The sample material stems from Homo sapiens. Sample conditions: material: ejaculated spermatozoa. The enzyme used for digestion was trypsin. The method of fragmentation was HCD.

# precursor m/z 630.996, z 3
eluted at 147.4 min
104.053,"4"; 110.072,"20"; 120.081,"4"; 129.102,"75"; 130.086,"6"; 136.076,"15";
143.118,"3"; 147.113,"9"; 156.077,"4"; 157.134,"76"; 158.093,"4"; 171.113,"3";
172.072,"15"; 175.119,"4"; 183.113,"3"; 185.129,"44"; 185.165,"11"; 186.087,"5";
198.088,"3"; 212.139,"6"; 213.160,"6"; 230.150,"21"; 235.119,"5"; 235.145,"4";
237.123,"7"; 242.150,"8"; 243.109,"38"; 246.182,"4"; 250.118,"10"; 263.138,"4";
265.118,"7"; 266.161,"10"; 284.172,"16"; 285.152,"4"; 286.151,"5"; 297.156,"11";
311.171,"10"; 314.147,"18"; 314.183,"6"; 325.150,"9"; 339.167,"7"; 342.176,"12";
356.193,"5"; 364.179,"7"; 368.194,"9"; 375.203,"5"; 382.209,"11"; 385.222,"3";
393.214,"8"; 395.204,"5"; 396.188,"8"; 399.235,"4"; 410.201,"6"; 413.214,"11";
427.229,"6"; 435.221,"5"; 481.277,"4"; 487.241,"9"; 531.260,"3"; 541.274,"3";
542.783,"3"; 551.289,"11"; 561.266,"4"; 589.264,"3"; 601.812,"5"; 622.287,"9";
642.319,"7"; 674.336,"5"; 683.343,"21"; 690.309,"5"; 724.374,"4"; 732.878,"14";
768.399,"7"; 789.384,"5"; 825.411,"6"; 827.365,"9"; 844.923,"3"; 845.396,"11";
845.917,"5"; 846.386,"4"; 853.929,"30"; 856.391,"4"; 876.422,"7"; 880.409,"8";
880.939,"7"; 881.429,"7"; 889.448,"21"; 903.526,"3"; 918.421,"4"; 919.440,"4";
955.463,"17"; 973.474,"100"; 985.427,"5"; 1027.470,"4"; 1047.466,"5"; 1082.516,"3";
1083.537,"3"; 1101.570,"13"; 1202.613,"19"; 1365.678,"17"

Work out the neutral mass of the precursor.
Mass (neutral) 1889.966 Da, computed as (m/z − 1.00728) × 3.

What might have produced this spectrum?
LAGNAVYTKPSFTQEHK (very strong, 99%)

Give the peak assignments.
147.11: y_1, 284.17: y_2, 413.21: y_3, 541.27: y_4, 642.32: y_5, 789.38: y_6, 876.42: y_7, 973.47: y_8, 487.24: y_8^2, 1101.57: y_9, 551.29: y_9^2, 1202.61: y_10, 601.81: y_10^2, 1365.68: y_11, 683.34: y_11^2, 732.88: y_12^2, 768.40: y_13^2, 825.41: y_14^2, 853.93: y_15^2, 889.45: y_16^2, 185.13: b_2, 242.15: b_3, 356.19: b_4, 427.23: b_5, 129.10: y_1-18, 130.09: y_1-17, 266.16: y_2-18, 395.20: y_3-18, 396.19: y_3-17, 955.46: y_8-18, 674.34: y_11-18^2, 844.92: y_15-18^2, 880.94: y_16-17^2, 339.17: b_4-17, 410.20: b_5-17, 157.13: a_2, 399.24: a_5, 143.12: internal AV-28, 158.09: internal NA-28, 171.11: internal AV, 172.07: internal GN, 186.09: internal NA, 212.14: internal TK-18, 230.15: internal TK, 235.15: internal VY-28, 237.12: internal YT-28, 243.11: internal AGN, 263.14: internal VY, 265.12: internal YT, 314.15: internal AGNA, 342.18: internal GNAV, 375.20: internal YTK-18, 393.21: internal YTK, 435.22: internal AVYT, 561.27: internal PSFTQ, 690.31: internal PSFTQE, 110.07: imm(H), 120.08: imm(F), 136.08: imm(Y)

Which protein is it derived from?
Leucine-rich repeat-containing protein 37A (LRRC37A, A6NMS7), residues 1226 to 1242; the same sequence is also encoded elsewhere (other genes: 2).

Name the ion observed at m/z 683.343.
That's y_11^2 at m/z 683.343, in other words the last 11 residues (YTKPSFTQEHK), charge 2+.

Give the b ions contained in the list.
b2, b3, b4 and b5.

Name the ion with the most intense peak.
m/z 973.474 is y_8: the last 8 residues (PSFTQEHK), charge 1+.